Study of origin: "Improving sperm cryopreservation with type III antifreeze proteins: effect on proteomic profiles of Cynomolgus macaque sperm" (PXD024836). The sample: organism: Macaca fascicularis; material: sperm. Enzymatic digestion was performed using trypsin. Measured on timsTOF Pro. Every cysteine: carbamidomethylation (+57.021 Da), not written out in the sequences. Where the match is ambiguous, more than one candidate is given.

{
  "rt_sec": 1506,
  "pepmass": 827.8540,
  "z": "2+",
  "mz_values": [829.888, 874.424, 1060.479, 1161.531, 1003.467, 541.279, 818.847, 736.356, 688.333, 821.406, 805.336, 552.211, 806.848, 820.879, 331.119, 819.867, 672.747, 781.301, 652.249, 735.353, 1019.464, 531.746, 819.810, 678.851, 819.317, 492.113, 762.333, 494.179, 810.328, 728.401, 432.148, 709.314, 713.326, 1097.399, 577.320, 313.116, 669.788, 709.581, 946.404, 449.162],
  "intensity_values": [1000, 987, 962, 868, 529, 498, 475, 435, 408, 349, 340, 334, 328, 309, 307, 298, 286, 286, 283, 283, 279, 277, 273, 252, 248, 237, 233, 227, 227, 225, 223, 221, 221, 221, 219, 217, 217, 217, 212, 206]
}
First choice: NDTYTGEWFTHQR
Conf.: 0.99
Mods: none; Formula: C73H99N21O24; Calculated mass: 1653.7172 Da; Precursor mass error: -14.3 ppm; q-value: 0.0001; Precursor neutral mass: 1653.693 Da; Specificity: one end was not made by the enzyme; Order not fixed by the main ion series: N1-D2, T10-R13
Fragment annotation:
874.424  y6
1060.479  y8
1161.531  y9
1003.467  y7
541.279  y4
818.847  parent-H2O(2+)
688.333  y5
331.119  b3
781.301  b7
652.249  b6
762.333  y12-NH3(2+)
494.179  b4
713.326  y11(2+)
1097.399  b9-NH3
313.116  b3-H2O